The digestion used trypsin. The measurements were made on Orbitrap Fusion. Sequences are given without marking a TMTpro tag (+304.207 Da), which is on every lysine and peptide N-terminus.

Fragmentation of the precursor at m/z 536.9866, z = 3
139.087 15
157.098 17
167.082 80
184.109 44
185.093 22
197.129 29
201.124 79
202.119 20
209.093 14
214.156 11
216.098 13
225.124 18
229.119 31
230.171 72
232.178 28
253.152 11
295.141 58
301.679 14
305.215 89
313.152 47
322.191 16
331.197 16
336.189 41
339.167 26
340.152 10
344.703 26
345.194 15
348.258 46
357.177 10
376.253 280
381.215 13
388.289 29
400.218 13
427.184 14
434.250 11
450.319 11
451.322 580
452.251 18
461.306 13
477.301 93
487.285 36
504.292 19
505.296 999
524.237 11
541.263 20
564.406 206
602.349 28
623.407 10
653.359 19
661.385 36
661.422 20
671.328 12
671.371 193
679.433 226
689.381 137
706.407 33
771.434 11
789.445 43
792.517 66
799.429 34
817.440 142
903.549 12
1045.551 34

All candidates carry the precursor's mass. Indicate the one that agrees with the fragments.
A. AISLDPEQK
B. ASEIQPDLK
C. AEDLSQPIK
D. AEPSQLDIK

It is D, AEPSQLDIK.

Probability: 0.99
Ions assigned: 505.296 b2 | 451.322 y1 | 376.253 b1 | 679.433 y3 | 564.406 y2 | 671.371 b4-H2O | 817.440 b5 | 689.381 b4 | 477.301 a2 | 305.215 whole tag | 167.082 int. PS-H2O | 201.124 int. LD-CO | 792.517 y4 | 295.141 int. PSQ-H2O | 313.152 int. PSQ | 348.258 a1 | 789.445 a5 | 487.285 b2-H2O | 661.385 a4 | 799.429 b5-H2O | 1045.551 b7 | 229.119 int. LD | 602.349 b3 | 185.093 int. PS | 541.263 int. PSQLD | 661.422 y3-H2O | 157.098 int. PS-CO | 216.098 int. SQ | 903.549 y5-NH3 | 357.177 int. QLD